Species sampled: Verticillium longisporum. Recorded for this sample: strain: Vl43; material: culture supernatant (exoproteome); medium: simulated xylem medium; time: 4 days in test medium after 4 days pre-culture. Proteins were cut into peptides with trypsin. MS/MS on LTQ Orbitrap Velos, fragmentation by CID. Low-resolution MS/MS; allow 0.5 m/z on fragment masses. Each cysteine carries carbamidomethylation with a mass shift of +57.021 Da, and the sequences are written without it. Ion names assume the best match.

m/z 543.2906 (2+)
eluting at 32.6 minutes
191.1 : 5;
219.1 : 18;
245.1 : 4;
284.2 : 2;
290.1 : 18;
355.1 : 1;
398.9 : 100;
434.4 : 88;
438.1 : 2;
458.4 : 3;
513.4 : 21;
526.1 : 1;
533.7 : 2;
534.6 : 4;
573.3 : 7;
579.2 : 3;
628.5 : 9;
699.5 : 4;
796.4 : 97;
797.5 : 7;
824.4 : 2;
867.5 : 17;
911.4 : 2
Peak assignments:
y4+ 513.4
y5+ 628.5
y6+ 699.5
y7+ 796.4
y7++ 398.9
y8+ 867.5
y8++ 434.4
b2+ 219.1
b3+ 290.1
b5+ 458.4
b6+ 573.3
b9+ 911.4
a2+ 191.1
y7+ 13C 797.5
Candidate peptides:
#1 FAAPADPLQR, near certain, 99%
PTMs: none | Chemical formula: C49H76N14O14 | Precursor mass error: +0.1 ppm | Share of listed intensity explained: 95% | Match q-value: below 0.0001 | Protein: Carboxylic ester hydrolase (BN1708_010255, A0A0G4KPQ8) | Location: 64-73